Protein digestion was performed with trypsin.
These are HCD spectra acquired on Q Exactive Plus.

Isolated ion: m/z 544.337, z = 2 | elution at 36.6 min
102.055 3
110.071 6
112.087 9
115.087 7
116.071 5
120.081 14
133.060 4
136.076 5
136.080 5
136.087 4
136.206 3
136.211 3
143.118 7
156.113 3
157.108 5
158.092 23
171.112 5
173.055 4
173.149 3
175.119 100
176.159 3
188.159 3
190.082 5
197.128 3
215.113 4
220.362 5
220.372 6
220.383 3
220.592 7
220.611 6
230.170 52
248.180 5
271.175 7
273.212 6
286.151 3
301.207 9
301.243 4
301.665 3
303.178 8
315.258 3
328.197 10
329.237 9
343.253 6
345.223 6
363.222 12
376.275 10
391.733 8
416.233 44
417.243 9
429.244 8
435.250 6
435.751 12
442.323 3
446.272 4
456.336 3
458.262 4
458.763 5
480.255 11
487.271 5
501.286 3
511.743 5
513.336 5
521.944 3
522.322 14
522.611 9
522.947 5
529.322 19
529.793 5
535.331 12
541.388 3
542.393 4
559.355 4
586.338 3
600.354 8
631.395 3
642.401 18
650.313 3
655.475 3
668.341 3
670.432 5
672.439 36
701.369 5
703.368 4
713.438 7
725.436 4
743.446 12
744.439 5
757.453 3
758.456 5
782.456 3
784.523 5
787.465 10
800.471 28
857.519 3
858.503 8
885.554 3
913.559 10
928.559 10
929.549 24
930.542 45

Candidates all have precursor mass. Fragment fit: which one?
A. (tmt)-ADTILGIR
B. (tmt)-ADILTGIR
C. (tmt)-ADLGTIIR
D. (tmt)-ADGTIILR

Candidate B, (tmt)-ADILTGIR. Count of matched b and y ions: 9 for A, 13 for B, 10 for C and 7 for D.

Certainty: 99%
Assignments: 175.119 y1, 345.223 y3, 446.272 y4, 559.355 y5, 672.439 y6, 787.465 y7, 301.207 b1, 416.233 b2, 529.322 b3, 642.401 b4, 743.446 b5, 800.471 b6, 913.559 b7, 157.108 y1-H2O, 158.092 y1-NH3, 271.175 y2-NH3, 328.197 y3-NH3, 429.244 y4-NH3, 725.436 b5-H2O, 782.456 b6-H2O, 273.212 a1, 885.554 a7, 535.331 prec-H2O++, 143.118 int. GI-CO, 171.112 int. GI, 112.087 R-NH3 immonium, 230.170 intact tag